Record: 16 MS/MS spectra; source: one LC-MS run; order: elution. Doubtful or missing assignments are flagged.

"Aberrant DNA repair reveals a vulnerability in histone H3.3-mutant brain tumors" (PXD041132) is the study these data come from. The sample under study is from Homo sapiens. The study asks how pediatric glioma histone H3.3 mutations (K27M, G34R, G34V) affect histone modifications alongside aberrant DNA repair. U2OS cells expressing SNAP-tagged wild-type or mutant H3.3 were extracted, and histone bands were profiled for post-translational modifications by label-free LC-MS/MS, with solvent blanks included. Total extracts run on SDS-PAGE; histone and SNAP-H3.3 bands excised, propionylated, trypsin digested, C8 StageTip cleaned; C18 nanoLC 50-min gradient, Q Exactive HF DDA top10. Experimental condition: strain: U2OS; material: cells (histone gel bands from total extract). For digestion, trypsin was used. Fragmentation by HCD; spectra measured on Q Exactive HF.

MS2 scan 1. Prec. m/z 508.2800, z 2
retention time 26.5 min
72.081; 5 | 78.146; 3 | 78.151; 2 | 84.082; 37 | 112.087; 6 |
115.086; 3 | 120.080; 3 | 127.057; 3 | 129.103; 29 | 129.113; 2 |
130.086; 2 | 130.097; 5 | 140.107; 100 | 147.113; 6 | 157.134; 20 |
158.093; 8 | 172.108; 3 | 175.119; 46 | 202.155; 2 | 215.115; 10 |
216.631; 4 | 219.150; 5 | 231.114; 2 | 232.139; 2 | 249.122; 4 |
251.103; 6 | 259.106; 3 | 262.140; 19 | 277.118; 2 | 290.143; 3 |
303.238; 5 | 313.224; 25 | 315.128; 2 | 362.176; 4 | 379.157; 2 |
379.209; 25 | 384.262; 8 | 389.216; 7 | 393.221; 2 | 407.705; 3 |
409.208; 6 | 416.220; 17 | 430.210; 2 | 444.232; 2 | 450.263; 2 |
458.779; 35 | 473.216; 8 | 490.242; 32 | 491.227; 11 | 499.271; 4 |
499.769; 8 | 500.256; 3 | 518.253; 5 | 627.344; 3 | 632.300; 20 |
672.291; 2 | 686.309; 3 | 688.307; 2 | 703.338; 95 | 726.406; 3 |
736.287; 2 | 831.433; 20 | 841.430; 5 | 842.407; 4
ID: K[+56.0262]KANEVDR (confidence 0.85) or KK[+56.0262]ANEVDR (confidence 0.05)
The fragments leave the site open.
Modifications: propionylation on K1
Fragment assignments (best match): 703.338 -> y6, 175.119 -> y1, 84.082 -> immonium K-NH3, 313.224 -> b2, 831.433 -> y7, 157.134 -> a1, 632.300 -> y5, 416.220 -> y7^2, 158.093 -> y1-NH3, 499.769 -> parent-NH3^2, 384.262 -> b3, 389.216 -> y3, 112.087 -> immonium R-NH3, 518.253 -> y4, 72.081 -> immonium V, 841.430 -> b7, 499.271 -> parent-H2O^2, 290.143 -> y2, 407.705 -> y7-NH3^2, 726.406 -> b6, 627.344 -> b5, 686.309 -> y6-NH3, 315.128 -> int ANE, 129.113 -> immonium R

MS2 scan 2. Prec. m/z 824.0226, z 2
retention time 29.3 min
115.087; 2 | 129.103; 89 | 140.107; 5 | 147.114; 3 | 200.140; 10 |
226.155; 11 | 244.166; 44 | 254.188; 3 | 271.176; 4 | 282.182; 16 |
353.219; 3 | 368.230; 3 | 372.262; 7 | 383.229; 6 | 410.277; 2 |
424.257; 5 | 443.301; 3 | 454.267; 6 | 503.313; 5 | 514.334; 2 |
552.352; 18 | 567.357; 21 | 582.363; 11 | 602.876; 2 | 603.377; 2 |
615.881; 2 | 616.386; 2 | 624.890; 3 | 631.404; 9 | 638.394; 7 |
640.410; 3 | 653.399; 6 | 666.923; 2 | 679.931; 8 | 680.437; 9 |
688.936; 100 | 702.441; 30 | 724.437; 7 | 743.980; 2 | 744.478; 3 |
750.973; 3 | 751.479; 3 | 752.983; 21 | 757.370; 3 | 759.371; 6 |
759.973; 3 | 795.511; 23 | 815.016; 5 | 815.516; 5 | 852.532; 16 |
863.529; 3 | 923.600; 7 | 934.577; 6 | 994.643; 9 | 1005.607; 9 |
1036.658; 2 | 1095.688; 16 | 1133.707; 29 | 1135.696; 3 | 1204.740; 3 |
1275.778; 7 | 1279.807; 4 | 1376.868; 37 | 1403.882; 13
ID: unidentified

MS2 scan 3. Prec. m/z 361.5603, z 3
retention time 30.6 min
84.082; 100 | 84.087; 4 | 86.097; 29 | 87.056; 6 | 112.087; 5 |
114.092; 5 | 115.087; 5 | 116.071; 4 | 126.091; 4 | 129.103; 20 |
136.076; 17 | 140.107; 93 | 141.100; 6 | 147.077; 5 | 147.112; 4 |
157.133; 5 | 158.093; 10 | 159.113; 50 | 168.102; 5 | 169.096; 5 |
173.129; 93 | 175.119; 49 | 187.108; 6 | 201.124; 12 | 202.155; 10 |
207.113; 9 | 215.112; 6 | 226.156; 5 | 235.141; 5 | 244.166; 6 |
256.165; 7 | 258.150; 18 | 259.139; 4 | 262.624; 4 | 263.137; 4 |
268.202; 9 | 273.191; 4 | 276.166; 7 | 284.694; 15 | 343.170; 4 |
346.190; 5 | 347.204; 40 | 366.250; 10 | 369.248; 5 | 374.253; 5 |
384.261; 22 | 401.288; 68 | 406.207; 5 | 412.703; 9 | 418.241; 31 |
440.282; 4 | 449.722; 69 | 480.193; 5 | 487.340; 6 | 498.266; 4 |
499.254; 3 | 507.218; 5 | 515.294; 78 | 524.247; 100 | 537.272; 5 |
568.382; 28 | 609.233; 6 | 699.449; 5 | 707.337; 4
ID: KAK[+56.0262]K[+56.0262]PAATR (confidence 0.60) or K[+56.0262]AKK[+56.0262]PAATR (confidence 0.30)
The fragments leave the site open.
Fragment assignments (best match): 84.082 -> immonium K-NH3, 515.294 -> y5, 175.119 -> y1, 347.204 -> y3, 418.241 -> y4, 568.382 -> b4, 384.261 -> b3, 258.150 -> y5^2, 284.694 -> b4^2, 158.093 -> y1-NH3, 366.250 -> b3-H2O, 276.166 -> y2, 112.087 -> immonium R-NH3, 259.139 -> y2-NH3, 498.266 -> y5-NH3

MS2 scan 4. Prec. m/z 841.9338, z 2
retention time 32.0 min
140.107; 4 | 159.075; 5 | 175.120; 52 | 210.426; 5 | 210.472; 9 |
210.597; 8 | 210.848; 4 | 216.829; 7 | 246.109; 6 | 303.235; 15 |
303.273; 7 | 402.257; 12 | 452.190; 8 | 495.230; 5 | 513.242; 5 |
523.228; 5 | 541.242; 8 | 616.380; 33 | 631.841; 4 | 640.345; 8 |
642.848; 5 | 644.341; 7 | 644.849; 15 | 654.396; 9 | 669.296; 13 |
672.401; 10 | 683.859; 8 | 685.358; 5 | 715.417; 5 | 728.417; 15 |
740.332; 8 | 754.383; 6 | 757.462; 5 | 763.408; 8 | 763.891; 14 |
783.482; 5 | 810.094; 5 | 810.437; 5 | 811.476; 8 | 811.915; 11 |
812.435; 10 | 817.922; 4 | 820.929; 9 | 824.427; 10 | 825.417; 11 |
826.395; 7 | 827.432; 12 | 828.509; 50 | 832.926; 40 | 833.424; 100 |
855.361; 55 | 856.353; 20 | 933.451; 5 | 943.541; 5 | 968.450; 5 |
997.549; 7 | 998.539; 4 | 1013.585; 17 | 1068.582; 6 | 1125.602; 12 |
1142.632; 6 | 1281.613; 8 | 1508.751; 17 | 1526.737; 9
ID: SASASHQADIK[+56.0262]EARR (confidence 0.90)
Modifications: propionylation on K11
Fragment assignments: 833.424 -> parent-NH3^2, 855.361 -> b9, 175.120 -> y1, 828.509 -> y6, 832.926 -> parent-H2O^2, 1508.751 -> b14, 669.296 -> b7, 1125.602 -> y9-NH3, 402.257 -> y3, 640.345 -> y10^2, 541.242 -> b6, 683.859 -> y11^2, 740.332 -> b8, 811.476 -> y6-NH3, 1281.613 -> b12, 452.190 -> int HQAD, 997.549 -> y8-NH3, 754.383 -> y13-NH3^2, 246.109 -> b3, 1142.632 -> y9, 159.075 -> b2, 523.228 -> b6-H2O, 715.417 -> y5, 513.242 -> a6, 968.450 -> b10, 943.541 -> y7, 631.841 -> y10-NH3^2

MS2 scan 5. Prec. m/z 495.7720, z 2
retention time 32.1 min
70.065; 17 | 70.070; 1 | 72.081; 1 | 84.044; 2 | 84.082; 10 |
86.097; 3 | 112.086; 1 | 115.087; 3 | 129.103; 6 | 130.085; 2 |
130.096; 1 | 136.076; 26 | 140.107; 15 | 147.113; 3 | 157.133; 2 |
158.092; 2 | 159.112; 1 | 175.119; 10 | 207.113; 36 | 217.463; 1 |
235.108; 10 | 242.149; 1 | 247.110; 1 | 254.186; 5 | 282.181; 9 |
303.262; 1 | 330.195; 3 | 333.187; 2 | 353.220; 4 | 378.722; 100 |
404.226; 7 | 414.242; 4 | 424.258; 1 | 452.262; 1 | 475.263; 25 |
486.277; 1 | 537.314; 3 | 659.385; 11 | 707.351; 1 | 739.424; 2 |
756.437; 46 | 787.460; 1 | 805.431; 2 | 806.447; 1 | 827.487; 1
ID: YAPK[+56.0262]AASAR (confidence 0.90)
Modifications: propionylation on K4
Fragment assignments: 378.722 -> y7^2, 756.437 -> y7, 207.113 -> a2, 136.076 -> immonium Y, 475.263 -> y5, 70.065 -> immonium P, 659.385 -> y6, 235.108 -> b2, 175.119 -> y1, 282.181 -> int PK[+56.0262], 404.226 -> y4, 254.186 -> int PK[+56.0262]-CO, 353.220 -> int APK[+56.0262], 414.242 -> y8^2, 330.195 -> y6^2, 158.092 -> y1-NH3, 333.187 -> y3, 424.258 -> int APK[+56.0262]A, 112.086 -> immonium R-NH3

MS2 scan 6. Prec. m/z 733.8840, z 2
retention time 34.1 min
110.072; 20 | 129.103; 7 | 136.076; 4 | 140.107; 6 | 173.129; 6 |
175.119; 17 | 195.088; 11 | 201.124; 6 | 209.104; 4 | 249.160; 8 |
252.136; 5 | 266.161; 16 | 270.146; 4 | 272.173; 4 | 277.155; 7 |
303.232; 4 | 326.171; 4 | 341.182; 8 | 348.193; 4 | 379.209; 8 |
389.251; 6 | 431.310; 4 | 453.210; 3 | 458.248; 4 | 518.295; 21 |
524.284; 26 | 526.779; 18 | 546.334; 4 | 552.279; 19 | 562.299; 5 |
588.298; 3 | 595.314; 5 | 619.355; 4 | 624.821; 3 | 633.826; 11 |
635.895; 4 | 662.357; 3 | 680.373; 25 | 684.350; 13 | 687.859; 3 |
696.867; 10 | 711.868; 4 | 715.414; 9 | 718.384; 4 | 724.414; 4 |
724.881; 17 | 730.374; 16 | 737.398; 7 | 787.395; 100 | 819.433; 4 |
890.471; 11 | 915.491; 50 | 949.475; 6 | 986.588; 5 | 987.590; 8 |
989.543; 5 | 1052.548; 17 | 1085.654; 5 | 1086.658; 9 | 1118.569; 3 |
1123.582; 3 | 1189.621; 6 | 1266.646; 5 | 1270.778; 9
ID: not identified

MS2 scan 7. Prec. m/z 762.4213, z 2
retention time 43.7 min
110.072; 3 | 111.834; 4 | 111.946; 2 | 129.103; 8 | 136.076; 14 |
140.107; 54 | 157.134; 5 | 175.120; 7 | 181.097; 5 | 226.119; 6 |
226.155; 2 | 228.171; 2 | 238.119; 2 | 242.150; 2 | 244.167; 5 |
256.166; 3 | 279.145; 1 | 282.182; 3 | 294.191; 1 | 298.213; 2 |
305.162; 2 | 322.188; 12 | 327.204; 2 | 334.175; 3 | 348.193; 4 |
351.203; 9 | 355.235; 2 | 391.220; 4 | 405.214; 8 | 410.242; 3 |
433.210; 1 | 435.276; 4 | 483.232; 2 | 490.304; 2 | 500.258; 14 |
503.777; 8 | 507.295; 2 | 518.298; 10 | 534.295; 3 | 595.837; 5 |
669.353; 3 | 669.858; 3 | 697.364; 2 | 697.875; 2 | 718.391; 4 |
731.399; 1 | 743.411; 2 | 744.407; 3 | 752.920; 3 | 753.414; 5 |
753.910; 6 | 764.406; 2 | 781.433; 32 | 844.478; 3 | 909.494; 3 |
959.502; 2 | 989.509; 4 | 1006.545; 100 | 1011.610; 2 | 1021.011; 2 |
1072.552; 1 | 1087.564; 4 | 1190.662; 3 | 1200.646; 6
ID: IGYK[+56.0262]PQPK[+56.0262]PNNR (confidence 0.90)
Modifications: propionylation on K4 and propionylation on K8
Fragment assignments: 1006.545 -> y8, 781.433 -> y6, 136.076 -> immonium Y, 500.258 -> y4, 518.298 -> b4, 405.214 -> int GYK[+56.0262], 503.777 -> y8^2, 175.120 -> y1, 753.910 -> parent-NH3^2, 226.119 -> int PQ, 595.837 -> y9^2, 753.414 -> parent-H2O^2, 348.193 -> int YK[+56.0262], 989.509 -> y8-NH3, 718.391 -> int PQPK[+56.0262]PN, 391.220 -> y6^2, 909.494 -> y7, 334.175 -> b3, 410.242 -> int K[+56.0262]PQ, 282.182 -> int K[+56.0262]P, 1190.662 -> y9, 507.295 -> int K[+56.0262]PQP, 490.304 -> a4, 743.411 -> b6, 483.232 -> y4-NH3, 697.364 -> y11-NH3^2, 764.406 -> y6-NH3

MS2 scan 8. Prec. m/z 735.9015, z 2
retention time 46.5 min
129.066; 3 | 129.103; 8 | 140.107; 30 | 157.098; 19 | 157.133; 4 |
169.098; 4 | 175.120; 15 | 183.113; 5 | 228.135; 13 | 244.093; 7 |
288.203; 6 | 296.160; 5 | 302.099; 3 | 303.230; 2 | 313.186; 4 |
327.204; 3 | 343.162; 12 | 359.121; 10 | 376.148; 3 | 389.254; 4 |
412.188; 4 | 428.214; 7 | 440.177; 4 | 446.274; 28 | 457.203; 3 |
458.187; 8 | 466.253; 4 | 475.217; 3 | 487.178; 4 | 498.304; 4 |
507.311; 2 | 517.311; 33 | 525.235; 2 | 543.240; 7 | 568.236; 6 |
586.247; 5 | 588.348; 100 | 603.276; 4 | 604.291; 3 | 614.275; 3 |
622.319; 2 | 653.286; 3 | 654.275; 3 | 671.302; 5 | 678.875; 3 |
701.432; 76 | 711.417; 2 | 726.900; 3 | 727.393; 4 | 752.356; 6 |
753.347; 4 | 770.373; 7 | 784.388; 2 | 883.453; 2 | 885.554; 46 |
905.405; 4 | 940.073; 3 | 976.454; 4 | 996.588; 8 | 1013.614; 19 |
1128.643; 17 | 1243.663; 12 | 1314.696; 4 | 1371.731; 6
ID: VGADDQK[+56.0262]IAAGTLR (confidence 0.90)
Modifications: propionylation on K7
Fragment assignments: 588.348 -> y6, 701.432 -> y7, 885.554 -> y8, 517.311 -> y5, 446.274 -> y4, 1013.614 -> y9, 157.098 -> b2, 1128.643 -> y10, 175.120 -> y1, 228.135 -> b3, 1243.663 -> y11, 343.162 -> b4, 359.121 -> int DDQ, 996.588 -> y9-NH3, 129.103 -> a2, 458.187 -> b5, 244.093 -> int DQ, 770.373 -> b7, 543.240 -> int DDQK[+56.0262], 428.214 -> int DQK[+56.0262], 568.236 -> b6-H2O, 288.203 -> y2, 1371.731 -> y13, 752.356 -> b7-H2O, 586.247 -> b6, 440.177 -> b5-H2O, 389.254 -> y3, 498.304 -> y9-H2O^2, 727.393 -> parent-NH3^2, 1314.696 -> y12, 313.186 -> int QK[+56.0262], 753.347 -> b7-NH3, 726.900 -> parent-H2O^2, 129.066 -> int GA, 302.099 -> int ADD, 883.453 -> b8, 507.311 -> y9^2

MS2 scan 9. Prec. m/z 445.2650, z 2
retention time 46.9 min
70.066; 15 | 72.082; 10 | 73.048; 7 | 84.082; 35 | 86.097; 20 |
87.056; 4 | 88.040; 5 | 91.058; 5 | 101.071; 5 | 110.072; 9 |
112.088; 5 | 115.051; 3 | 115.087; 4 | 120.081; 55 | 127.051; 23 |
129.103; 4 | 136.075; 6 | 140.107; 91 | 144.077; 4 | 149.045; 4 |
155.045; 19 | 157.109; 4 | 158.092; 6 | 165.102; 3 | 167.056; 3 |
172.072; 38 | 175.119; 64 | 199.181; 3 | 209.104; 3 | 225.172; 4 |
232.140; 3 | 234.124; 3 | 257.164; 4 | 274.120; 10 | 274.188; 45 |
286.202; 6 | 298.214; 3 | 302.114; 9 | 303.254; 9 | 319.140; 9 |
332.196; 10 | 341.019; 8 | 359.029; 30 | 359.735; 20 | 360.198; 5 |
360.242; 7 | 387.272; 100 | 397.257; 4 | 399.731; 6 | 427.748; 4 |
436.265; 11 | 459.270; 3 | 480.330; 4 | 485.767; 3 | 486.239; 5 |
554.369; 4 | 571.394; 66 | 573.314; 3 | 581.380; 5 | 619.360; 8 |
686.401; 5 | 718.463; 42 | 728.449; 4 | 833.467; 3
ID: GNFK[+56.0262]LVR (confidence 0.90)
Modifications: propionylation on K4
Fragment assignments: 387.272 -> y3, 571.394 -> y4, 175.119 -> y1, 120.081 -> immonium F, 274.188 -> y2, 718.463 -> y5, 172.072 -> b2, 359.735 -> y5^2, 86.097 -> immonium L/I, 155.045 -> b2-NH3, 436.265 -> parent-H2O^2, 72.082 -> immonium V, 332.196 -> int FK[+56.0262], 302.114 -> b3-NH3, 319.140 -> b3, 286.202 -> y4^2, 158.092 -> y1-NH3, 112.088 -> immonium R-NH3, 486.239 -> b4-NH3, 144.077 -> a2, 157.109 -> y1-H2O, 87.056 -> immonium N, 554.369 -> y4-NH3, 257.164 -> y2-NH3, 298.214 -> int K[+56.0262]L

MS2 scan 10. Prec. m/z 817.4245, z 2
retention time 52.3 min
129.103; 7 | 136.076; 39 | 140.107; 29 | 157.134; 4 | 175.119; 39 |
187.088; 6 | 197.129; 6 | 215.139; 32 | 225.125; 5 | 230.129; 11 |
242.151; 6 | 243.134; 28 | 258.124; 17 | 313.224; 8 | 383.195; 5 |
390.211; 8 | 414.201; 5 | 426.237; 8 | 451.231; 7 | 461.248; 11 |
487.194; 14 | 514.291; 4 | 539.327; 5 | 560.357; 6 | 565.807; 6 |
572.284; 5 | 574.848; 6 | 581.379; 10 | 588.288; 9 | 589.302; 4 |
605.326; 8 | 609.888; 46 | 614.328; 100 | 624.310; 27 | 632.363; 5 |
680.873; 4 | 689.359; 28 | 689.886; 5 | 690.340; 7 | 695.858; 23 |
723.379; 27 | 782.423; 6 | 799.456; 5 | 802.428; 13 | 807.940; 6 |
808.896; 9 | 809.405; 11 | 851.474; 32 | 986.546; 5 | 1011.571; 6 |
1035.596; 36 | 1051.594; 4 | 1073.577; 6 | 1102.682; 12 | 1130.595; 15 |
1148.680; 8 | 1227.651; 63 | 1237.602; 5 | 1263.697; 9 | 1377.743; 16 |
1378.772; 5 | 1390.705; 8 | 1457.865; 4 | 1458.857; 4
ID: EIYPGSK[+56.0262]ITHFER at M+1 (confidence 0.90)
Modifications: propionylation on K7
Fragment assignments: 614.328 -> y10^2, 1227.651 -> y10, 175.119 -> y1, 136.076 -> immonium Y, 215.139 -> a2, 243.134 -> b2, 695.858 -> y11^2, 1130.595 -> y9, 802.428 -> y6, 588.288 -> y4, 1390.705 -> y11, 605.326 -> y10-H2O^2, 426.237 -> int PGSK[+56.0262], 451.231 -> y3, 565.807 -> y9^2, 1073.577 -> y8, 986.546 -> y7, 225.125 -> b2-H2O

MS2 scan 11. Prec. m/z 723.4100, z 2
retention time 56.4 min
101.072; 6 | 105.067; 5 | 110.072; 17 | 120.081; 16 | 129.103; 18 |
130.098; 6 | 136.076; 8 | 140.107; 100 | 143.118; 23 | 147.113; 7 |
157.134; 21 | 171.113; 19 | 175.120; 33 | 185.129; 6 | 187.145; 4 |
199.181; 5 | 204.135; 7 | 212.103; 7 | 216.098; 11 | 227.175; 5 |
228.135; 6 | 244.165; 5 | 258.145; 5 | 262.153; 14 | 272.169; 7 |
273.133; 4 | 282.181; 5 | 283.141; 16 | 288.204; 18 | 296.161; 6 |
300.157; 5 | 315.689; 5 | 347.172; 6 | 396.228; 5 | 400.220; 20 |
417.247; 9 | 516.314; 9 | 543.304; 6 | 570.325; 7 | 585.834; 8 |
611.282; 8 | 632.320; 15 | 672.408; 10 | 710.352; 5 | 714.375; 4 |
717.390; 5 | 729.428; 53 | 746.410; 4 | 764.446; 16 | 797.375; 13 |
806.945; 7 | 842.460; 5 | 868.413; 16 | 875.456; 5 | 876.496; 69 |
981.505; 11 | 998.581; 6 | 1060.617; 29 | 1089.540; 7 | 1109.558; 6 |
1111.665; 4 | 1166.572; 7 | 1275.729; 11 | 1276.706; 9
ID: AVSQK[+56.0262]FGGVVELR (confidence 0.90)
Modifications: propionylation on K5
Fragment assignments: 876.496 -> y8, 729.428 -> y7, 175.120 -> y1, 1060.617 -> y9, 143.118 -> a2, 400.220 -> y3-NH3, 171.113 -> b2, 288.204 -> y2, 120.081 -> immonium F, 216.098 -> int SQ, 672.408 -> y6, 417.247 -> y3, 516.314 -> y4, 585.834 -> y10-H2O^2, 570.325 -> b5, 101.072 -> immonium Q, 717.390 -> b6, 258.145 -> b3

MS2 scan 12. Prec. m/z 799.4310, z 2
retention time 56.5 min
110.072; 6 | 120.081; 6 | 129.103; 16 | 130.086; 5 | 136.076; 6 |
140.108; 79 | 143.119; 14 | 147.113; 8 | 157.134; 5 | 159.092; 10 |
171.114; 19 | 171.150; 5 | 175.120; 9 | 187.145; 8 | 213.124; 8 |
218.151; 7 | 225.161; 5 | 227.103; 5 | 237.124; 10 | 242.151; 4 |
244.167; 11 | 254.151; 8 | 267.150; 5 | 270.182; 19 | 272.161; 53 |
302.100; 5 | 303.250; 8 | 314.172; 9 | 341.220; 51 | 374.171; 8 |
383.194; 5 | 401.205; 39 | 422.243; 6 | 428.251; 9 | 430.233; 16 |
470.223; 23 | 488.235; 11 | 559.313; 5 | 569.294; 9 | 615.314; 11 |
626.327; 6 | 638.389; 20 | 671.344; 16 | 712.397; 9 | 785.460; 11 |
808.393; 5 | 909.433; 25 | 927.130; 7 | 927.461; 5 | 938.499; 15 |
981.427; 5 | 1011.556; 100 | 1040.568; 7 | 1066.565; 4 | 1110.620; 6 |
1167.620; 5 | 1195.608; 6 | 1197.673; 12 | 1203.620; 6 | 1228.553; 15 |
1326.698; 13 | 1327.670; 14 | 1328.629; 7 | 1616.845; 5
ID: SK[+56.0262]ESVPEFPLSPPK (confidence 0.90)
Modifications: propionylation on K2
Fragment assignments: 1011.556 -> y9, 272.161 -> b2, 341.220 -> y3, 401.205 -> b3, 470.223 -> b4-H2O, 638.389 -> y6, 129.103 -> y1-H2O, 671.344 -> int PEFPLS, 1326.698 -> y12, 244.167 -> y2, 785.460 -> y7, 488.235 -> b4, 428.251 -> y4, 569.294 -> b5-H2O, 314.172 -> int K[+56.0262]E, 254.151 -> b2-H2O, 147.113 -> y1, 374.171 -> int PEF, 1110.620 -> y10, 120.081 -> immonium F, 383.194 -> b3-H2O, 227.103 -> int PE, 130.086 -> y1-NH3

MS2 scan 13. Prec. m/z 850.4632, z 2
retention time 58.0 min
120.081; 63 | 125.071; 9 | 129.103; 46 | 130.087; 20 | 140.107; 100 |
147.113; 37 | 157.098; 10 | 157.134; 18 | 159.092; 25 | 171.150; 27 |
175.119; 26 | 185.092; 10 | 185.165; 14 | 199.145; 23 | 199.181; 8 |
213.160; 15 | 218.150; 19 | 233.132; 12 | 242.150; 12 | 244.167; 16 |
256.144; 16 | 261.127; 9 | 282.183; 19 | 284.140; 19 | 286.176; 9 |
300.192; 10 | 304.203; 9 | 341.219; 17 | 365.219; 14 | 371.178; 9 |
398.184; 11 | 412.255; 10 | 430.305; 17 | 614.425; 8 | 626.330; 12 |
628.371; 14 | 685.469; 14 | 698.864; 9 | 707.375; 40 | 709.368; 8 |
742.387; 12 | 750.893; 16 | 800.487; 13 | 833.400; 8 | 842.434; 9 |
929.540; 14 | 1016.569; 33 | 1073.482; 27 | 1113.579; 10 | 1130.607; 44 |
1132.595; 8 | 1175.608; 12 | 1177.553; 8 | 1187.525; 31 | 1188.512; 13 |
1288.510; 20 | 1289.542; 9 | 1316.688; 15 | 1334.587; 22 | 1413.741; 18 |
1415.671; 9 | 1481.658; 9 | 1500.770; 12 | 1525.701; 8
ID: VVSPWNSEDAK[+56.0262]GLIK at M+1 (confidence 0.90)
Modifications: propionylation on K11
Fragment assignments: 129.103 -> y1-H2O, 1130.607 -> y10, 707.375 -> y12^2, 147.113 -> y1, 1016.569 -> y9, 171.150 -> a2, 159.092 -> immonium W, 199.145 -> b2, 130.087 -> y1-NH3, 1413.741 -> y12, 430.305 -> y4, 750.893 -> y13^2, 1316.688 -> y11, 365.219 -> b4-H2O, 685.469 -> y6, 929.540 -> y8, 800.487 -> y7, 742.387 -> y13-NH3^2, 1500.770 -> y13, 398.184 -> int PWN, 1113.579 -> y10-NH3, 286.176 -> b3, 698.864 -> y12-NH3^2, 614.425 -> y5

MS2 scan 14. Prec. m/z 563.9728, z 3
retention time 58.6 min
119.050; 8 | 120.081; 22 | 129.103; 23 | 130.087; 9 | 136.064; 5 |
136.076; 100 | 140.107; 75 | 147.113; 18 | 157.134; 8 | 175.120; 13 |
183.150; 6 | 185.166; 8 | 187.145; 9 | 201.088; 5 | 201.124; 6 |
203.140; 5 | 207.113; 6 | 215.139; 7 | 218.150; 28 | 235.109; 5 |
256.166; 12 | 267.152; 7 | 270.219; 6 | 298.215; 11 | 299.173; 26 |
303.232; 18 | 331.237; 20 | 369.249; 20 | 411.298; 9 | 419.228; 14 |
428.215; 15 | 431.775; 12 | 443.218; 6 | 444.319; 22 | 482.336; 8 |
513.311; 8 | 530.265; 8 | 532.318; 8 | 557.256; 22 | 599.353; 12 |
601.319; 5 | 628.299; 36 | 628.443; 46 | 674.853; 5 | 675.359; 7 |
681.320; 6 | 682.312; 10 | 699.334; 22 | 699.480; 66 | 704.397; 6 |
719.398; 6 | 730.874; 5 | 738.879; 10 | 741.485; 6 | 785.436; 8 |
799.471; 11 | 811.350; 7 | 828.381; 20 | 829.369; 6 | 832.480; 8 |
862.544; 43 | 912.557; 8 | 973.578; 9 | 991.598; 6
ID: NK[+56.0262]EEAAEYAK[+56.0262]LLAK (confidence 0.75)
Fragment assignments: 136.076 -> immonium Y, 699.480 -> y6, 628.443 -> y5, 862.544 -> y7, 628.299 -> b5, 218.150 -> y2, 299.173 -> b2, 129.103 -> y1-H2O, 444.319 -> y4, 699.334 -> b6, 557.256 -> b4, 828.381 -> b7, 369.249 -> int AK[+56.0262]L, 331.237 -> y3, 147.113 -> y1, 428.215 -> b3, 419.228 -> int YAK[+56.0262], 256.166 -> int AK[+56.0262], 431.775 -> y7^2, 298.215 -> int K[+56.0262]L, 682.312 -> b6-NH3, 130.087 -> y1-NH3, 411.298 -> int K[+56.0262]LL, 973.578 -> y8-H2O, 482.336 -> int AK[+56.0262]LL, 532.318 -> int YAK[+56.0262]L, 811.350 -> b7-NH3, 201.124 -> y2-NH3, 207.113 -> int YA-CO, 270.219 -> int K[+56.0262]L-CO, 443.218 -> int K[+56.0262]EE, 991.598 -> y8, 681.320 -> b6-H2O, 201.088 -> int EA, 235.109 -> int YA

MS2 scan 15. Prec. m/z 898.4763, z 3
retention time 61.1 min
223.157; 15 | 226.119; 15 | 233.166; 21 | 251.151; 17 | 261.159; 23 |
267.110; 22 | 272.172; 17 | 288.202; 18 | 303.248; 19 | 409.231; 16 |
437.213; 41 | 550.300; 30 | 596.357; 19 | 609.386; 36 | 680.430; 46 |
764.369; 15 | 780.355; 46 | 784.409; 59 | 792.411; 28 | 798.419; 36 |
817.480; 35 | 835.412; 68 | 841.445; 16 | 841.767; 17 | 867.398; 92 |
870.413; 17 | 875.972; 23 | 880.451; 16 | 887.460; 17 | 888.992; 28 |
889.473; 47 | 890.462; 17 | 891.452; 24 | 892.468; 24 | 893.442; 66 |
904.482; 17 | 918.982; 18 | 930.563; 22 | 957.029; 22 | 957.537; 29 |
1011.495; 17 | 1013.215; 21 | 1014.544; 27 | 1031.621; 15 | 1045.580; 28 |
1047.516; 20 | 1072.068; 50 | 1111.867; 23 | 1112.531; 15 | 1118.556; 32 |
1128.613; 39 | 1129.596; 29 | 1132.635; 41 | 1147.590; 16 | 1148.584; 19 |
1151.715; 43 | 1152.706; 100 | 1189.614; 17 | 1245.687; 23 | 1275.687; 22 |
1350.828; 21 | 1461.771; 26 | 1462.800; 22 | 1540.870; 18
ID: AVEHLDDLPGALSELSDLHAHK[+56.0262]LR at M+1 (confidence 0.90)
Modifications: propionylation on K22
Fragment assignments: 893.442 -> b8, 1072.068 -> y19^2, 680.430 -> y5, 780.355 -> b7, 1132.635 -> y9, 437.213 -> b4, 1128.613 -> y20^2, 609.386 -> y4, 817.480 -> y6, 1118.556 -> b11, 550.300 -> b5, 957.537 -> y17^2 13C, 1045.580 -> y8, 1014.544 -> y18^2, 1461.771 -> y12, 892.468 -> parent-NH3^3, 1245.687 -> y10, 930.563 -> y7, 957.029 -> y17^2, 1047.516 -> b10, 288.202 -> y2, 841.445 -> y22^3, 226.119 -> int PGA

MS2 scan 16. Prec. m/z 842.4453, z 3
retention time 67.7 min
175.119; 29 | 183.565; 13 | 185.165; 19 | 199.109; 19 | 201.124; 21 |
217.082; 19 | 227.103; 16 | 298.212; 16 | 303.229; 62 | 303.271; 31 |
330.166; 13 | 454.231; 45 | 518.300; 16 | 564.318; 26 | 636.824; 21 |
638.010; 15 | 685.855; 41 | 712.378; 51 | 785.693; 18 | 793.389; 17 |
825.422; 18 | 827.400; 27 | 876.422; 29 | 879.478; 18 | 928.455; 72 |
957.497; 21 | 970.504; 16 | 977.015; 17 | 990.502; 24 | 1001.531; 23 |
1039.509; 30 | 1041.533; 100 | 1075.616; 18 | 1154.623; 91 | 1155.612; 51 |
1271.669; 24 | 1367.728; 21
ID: TDLFQRDPK[+56.0262]NVLITDFFGSVR at M+1 (confidence 0.90)
Modifications: propionylation on K9
Fragment assignments: 1041.533 -> y9, 1154.623 -> y10, 928.455 -> y8, 712.378 -> y6, 685.855 -> b11^2, 175.119 -> y1, 876.422 -> b7, 827.400 -> y7, 1367.728 -> y12, 217.082 -> b2, 330.166 -> b3